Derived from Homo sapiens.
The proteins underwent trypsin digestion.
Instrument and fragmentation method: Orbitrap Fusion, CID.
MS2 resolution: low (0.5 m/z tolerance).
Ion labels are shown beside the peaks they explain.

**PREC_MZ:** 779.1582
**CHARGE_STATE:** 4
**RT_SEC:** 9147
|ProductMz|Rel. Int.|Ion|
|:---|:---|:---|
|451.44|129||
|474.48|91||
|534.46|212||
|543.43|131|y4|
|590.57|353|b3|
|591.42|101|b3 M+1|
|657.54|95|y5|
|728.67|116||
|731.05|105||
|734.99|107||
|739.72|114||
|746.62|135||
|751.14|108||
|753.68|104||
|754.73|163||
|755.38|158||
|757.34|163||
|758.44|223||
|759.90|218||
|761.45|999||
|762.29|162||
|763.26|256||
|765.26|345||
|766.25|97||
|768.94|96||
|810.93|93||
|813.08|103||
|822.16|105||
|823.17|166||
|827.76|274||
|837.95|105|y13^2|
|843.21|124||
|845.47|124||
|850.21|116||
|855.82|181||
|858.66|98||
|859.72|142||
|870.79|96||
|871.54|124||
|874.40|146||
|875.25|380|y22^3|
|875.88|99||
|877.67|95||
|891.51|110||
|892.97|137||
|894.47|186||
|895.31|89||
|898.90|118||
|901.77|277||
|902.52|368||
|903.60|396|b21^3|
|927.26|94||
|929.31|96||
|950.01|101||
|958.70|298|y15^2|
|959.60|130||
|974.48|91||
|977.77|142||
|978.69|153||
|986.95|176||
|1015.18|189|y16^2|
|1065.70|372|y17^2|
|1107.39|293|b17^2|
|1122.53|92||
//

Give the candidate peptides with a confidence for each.
(tmtpro)-SVVPALITLLQMEHNFDIMNHAC(cam)R
ID confidence: very high

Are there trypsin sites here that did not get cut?
None present.

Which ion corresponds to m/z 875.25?
m/z: 875.25 | Ion: y22^3 | Description: the last 22 residues (VPALITLLQMEHNFDIMNHACR), charge 3+

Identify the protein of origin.
E3 ubiquitin-protein ligase TRIP12 (TRIP12, Q14669), residues 480 to 503.